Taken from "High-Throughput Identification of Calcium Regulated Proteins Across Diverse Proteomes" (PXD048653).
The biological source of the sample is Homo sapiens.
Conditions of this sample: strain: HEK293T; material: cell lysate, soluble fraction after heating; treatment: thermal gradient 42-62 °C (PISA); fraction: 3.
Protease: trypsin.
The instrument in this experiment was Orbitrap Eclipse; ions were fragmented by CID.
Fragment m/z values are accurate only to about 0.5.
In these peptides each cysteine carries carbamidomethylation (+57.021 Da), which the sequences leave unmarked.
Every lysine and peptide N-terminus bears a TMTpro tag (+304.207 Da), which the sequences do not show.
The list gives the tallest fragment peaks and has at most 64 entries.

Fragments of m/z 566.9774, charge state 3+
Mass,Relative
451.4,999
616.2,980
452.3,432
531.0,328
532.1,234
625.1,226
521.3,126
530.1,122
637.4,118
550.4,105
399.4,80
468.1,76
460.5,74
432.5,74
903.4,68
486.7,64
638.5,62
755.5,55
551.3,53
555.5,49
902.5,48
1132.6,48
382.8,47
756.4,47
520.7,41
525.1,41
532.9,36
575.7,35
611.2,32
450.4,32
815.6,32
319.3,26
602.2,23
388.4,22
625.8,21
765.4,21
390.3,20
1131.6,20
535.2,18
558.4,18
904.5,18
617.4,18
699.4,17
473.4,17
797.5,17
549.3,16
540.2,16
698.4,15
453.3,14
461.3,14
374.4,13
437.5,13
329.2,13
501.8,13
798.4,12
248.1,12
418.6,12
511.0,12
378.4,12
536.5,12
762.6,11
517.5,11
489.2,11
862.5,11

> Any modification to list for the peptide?
No.

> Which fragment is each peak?
  319.3 y3²⁺
  390.3 y4-H2O²⁺
  399.4 y4²⁺
  451.4 y1
  550.4 y2
  616.2 b8-H2O²⁺
  625.1 b8²⁺
  637.4 y3
  638.5 y3 13C
  755.5 b4
  797.5 y4
  902.5 b5

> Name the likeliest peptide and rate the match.
VMYGFCSVK
Confidence: near certain, 99%